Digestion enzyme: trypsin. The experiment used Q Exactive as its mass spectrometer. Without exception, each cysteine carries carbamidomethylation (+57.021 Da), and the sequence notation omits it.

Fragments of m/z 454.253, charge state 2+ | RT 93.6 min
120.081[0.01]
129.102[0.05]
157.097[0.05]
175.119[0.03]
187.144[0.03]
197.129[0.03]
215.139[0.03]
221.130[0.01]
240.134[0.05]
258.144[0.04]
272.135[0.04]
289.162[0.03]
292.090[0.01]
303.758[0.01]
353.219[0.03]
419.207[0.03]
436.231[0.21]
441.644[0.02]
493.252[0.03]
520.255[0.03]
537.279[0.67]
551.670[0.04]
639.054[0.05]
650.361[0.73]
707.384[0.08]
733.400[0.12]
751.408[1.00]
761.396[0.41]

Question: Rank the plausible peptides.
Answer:
- [Carbamyl]-LTLTFNR [probable, 90%]

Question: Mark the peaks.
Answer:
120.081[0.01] [immonium F]
129.102[0.05] [a1]
157.097[0.05] [b1]
175.119[0.03] [y1]
187.144[0.03] [int TL-CO]
197.129[0.03] [int TL-H2O]
215.139[0.03] [int TL]
221.130[0.01] [none]
240.134[0.05] [b2-H2O]
258.144[0.04] [b2]
272.135[0.04] [y2-NH3]
289.162[0.03] [y2]
292.090[0.01] [none]
303.758[0.01] [none]
353.219[0.03] [b3-H2O]
419.207[0.03] [y3-NH3]
436.231[0.21] [y3]
441.644[0.02] [none]
493.252[0.03] [none]
520.255[0.03] [y4-NH3]
537.279[0.67] [y4]
551.670[0.04] [none]
639.054[0.05] [none]
650.361[0.73] [y5]
707.384[0.08] [none]
733.400[0.12] [none]
751.408[1.00] [y6]
761.396[0.41] [none]

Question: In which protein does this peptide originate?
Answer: ATP synthase F(1) complex subunit gamma, mitochondrial (ATP5F1C, P36542), residues 271 to 277.

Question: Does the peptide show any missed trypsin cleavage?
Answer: Count: 0.

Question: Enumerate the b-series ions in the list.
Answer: b1 and b2.

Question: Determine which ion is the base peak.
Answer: Peak m/z 751.408 -> y6: the last 6 residues (TLTFNR), charge 1+.